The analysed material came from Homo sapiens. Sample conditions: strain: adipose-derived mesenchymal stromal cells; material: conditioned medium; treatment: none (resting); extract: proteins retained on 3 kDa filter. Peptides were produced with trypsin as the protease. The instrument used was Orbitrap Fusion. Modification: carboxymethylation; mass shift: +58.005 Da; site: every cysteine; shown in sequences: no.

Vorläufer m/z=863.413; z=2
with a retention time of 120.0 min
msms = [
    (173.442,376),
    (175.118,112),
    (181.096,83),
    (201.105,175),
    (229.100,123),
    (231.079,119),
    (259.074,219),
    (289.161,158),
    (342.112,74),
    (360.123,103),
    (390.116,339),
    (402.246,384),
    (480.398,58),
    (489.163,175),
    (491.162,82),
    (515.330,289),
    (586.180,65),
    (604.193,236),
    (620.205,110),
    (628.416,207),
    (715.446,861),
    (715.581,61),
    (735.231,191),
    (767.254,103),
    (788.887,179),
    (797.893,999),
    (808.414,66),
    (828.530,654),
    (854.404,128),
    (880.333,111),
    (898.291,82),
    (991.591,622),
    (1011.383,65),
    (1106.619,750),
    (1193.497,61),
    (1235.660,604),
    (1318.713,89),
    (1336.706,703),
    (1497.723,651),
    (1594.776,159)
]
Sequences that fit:
#1 MPCTEDYLSLILNR	secure, 99%
Protein match: Albumin (ALB, P02769) | Protein's organism: Bos taurus | Precursor neutral mass: 1724.811 Da
Annotated peaks:
797.893	y13++
715.446	y6+
1106.619	y9+
1336.706	y11+
828.530	y7+
1497.723	y12+
991.591	y8+
1235.660	y10+
402.246	y3+
390.116	b3+
515.330	y4+
604.193	int(PCTED)
259.074	int(PC)
628.416	y5+
735.231	b6+
788.887	y13-H2O++
489.163	int(PCTE)
201.105	a2+
1594.776	y13+
289.161	y2+
854.404	prec-H2O++
229.100	b2+
231.079	int(PC-CO)
175.118	y1+
620.205	b5+
360.123	int(PCT)
767.254	int(PCTEDY)
491.162	b4+
898.291	b7+
342.112	int(PCT-H2O)
1011.383	b8+